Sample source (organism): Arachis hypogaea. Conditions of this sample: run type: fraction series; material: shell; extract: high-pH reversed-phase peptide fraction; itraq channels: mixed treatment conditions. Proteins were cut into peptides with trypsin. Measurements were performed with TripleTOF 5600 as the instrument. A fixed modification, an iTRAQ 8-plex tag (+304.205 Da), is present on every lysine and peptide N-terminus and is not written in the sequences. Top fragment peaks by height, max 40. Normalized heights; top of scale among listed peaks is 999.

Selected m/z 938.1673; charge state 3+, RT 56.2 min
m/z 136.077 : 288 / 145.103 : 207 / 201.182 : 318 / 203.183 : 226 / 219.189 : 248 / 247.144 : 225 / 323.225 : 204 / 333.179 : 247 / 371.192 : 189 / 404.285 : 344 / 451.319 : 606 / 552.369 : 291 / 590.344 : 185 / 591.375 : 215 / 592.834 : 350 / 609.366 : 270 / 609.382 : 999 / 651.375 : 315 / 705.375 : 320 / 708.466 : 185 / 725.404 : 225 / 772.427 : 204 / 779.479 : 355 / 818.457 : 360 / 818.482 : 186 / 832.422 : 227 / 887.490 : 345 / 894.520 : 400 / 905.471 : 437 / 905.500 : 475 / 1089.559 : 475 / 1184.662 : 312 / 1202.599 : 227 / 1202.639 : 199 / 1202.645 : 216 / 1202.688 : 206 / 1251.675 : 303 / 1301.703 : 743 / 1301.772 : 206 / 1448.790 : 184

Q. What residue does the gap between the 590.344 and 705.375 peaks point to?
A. Spacing 115.031 -> aspartate (D), residue mass 115.027.

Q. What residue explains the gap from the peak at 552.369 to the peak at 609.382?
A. The separation is 57.013, consistent with glycine (G) at residue mass 57.021.

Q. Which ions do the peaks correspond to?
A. {"y1": 451.32, "y2": 552.37, "y3": 609.38, "y4": 708.47, "y5": 779.48, "y6": 894.52, "y9": 1251.68, "b1": 404.29, "b3": 590.34, "b4": 705.38, "b5": 818.46, "b6": 905.50, "b8": 1089.56, "b9": 1202.65, "b10": 1301.70, "b11": 1448.79, "y3-H2O": 591.38, "b6-H2O": 887.49, "b9-H2O": 1184.66, "internal VF": 247.14}

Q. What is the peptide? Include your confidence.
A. VADDLSPSIVFIDEIDAVGTK (confidence 99%)

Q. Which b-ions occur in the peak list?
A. b1, b3, b4, b5, b6, b8, b9, b10 and b11.